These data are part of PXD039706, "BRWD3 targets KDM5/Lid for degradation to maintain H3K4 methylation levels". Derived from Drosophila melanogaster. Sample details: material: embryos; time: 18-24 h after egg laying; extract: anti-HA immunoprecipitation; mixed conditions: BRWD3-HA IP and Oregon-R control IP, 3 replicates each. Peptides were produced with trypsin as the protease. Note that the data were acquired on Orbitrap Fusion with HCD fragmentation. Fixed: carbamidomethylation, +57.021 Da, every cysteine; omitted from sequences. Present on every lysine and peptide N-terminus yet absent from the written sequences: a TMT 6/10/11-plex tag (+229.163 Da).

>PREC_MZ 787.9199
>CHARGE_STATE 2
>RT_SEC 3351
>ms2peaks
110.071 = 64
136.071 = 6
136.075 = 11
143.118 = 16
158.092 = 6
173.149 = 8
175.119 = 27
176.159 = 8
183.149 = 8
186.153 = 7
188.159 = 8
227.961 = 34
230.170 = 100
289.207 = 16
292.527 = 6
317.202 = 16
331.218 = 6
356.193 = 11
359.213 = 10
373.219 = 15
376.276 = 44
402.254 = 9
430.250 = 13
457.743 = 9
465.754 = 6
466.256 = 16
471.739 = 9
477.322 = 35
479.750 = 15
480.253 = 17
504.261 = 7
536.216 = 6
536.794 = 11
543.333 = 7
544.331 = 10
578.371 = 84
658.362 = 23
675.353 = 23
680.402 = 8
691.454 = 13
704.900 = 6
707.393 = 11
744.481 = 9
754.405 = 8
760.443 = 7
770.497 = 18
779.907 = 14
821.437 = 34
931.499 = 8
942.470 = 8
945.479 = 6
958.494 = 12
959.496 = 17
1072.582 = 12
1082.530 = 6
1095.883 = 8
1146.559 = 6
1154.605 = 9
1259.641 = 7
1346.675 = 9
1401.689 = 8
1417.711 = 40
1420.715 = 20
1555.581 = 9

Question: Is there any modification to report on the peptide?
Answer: None to report.

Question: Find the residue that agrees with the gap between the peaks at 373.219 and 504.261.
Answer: The observed gap, 131.042, agrees with the residue mass of methionine (M), 131.040.

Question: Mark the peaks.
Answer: 110.071 imm. H, 136.075 imm. Y, 158.092 y1-NH3, 175.119 y1, 230.170 tag ion, 289.207 a1, 317.202 b1, 356.193 y3-NH3, 373.219 y3, 479.750 b6++, 480.253 b6++ M+1, 504.261 y4, 544.331 b3, 707.393 b4, 754.405 y6, 821.437 b5, 958.494 b6

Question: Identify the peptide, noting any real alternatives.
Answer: SLNYNHLMPTR (confident, 99%)

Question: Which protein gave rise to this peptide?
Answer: 60S ribosomal protein L27 (RpL27, Q9VBN5), residues 74 to 84.

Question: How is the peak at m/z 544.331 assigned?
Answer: The ion b3 gives the peak at m/z 544.331; it corresponds to the first 3 residues (SLN), charge 1+.

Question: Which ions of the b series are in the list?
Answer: b1, b3, b4, b5 and b6.